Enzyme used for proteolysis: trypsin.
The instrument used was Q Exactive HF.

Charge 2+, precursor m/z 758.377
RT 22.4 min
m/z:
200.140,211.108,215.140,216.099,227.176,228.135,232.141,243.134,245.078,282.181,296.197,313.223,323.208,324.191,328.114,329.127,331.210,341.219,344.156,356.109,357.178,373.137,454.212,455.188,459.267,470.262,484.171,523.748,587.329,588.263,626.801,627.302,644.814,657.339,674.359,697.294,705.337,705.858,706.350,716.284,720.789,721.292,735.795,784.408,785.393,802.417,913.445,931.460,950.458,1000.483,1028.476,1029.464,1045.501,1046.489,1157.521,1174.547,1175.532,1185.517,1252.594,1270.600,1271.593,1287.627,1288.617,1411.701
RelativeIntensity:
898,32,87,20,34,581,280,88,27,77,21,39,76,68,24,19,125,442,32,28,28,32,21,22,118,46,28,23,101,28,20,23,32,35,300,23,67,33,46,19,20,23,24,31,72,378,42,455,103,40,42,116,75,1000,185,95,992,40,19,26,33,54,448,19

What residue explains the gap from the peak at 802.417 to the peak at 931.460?
Difference 129.043, in line with glutamate (E) (residue mass 129.043).

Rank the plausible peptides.
NLLEN[Deamidated]EQSQQVGR
Est. probability: 99%
Alternative assignments: n/a

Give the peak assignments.
1046.489 y9+, 1175.532 y10+, 200.140 a2+, 228.135 b2+, 931.460 y8+, 1288.617 y11+, 341.219 b3+, 802.417 y7+, 674.359 y6+, 232.141 y2+, 1157.521 y10-H2O+, 331.210 y3+, 459.267 y4+, 1029.464 y9-NH3+, 587.329 y5+, 243.134 internal LE, 215.140 internal LE-CO, 323.208 b3-H2O+, 785.393 y7-NH3+, 324.191 b3-NH3+, 470.262 b4+, 913.445 y8-H2O+, 1028.476 y9-H2O+, 313.223 a3+, 657.339 y6-NH3+, 227.176 internal LL, 1271.593 y11-NH3+, 373.137 internal N[Deamidated]EQ, 644.814 y11++, 344.156 internal QSQ, 211.108 b2-NH3+, 784.408 y7-H2O+, 245.078 internal EN[Deamidated], 1270.600 y11-H2O+, 523.748 y9++, 216.099 internal QS

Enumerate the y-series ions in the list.
y2, y3, y4, y5, y6, y7, y8, y9, y10 and y11.

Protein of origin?
Apolipophorin isoform X1 (LOC113521068, A0A6J1X726), residues 555 to 567.